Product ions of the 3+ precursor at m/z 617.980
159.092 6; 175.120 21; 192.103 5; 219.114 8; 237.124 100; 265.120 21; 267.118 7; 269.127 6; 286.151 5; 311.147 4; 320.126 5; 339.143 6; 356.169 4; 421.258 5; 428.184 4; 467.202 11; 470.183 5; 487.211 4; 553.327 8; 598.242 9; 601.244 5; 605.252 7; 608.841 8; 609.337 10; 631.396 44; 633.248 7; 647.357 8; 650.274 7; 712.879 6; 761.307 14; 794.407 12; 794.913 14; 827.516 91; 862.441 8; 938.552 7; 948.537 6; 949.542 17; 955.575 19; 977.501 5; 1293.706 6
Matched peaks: y1+ 175.12 | y3+ 421.26 | y5+ 631.40 | y7+ 827.52 | y8+ 955.58 | y12+ 1293.71 | y12++ 647.36 | y13++ 712.88 | y14++ 794.41 | b2+ 265.12 | b3+ 428.18 | y8-NH3+ 938.55 | a2+ 237.12 | int SGGH 339.14 | y14++ 13C 794.91
Match: TYYMSGGHQPVPIVFR
Certainty: 99%
PTMs: none; Calculated monoisotopic mass: 1850.9138 Da; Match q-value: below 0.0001; Observed mass: 1850.918 Da; Residues the ladder does not order: T1-Y2, S5-H8, P10-V11, P12-I13, V14-F15

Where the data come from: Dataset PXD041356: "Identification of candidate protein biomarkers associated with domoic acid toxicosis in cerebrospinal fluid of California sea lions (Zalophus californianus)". This one is from Zalophus californianus. Proteomics of cerebrospinal fluid from stranded California sea lions to find candidate biomarkers of domoic acid toxicosis. Animals were grouped as acute toxicosis (n=8), chronic toxicosis (n=19) or no toxicosis (n=13), with 40 post-mortem CSF samples analysed label-free. Conditions of this sample: material: cerebrospinal fluid; setting: stranded animals in rehabilitation, collected post-mortem. Protease used: trypsin. Tandem mass spectra were obtained on Orbitrap Fusion Lumos.